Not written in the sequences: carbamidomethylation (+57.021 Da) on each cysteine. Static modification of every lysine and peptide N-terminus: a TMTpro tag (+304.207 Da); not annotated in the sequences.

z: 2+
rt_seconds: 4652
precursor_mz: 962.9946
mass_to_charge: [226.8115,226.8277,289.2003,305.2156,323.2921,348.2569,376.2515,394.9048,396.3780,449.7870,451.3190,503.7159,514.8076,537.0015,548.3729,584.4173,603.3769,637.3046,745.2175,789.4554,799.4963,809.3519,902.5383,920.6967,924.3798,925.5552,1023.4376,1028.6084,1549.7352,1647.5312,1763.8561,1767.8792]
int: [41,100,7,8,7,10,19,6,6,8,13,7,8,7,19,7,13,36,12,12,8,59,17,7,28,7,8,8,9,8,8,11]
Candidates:
#1 ALNWIVN(+0.98)GDNANYR | 99%
Modifications: deamidation on N7
Precursor mass error: -0.9 ppm
Matched intensity: 43%
Bonds covered: 7 of 13
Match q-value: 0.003
Protein: Cyclic AMP receptor protein,catabolite gene activator (Bd3056, Q6MIU2)
Identified fragments: 637.3046 [y5]; 809.3519 [y7]; 924.3798 [y8]; 1023.4376 [y9]; 1549.7352 [y13]; 376.2515 [b1]; 603.3769 [b3]; 789.4554 [b4]; 902.5383 [b5]; 503.7159 [y9-NH3++]; 348.2569 [a1]; 305.2156 [tag ion]

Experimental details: Proteins were subjected to digestion with trypsin. Instrument = Orbitrap Fusion Lumos.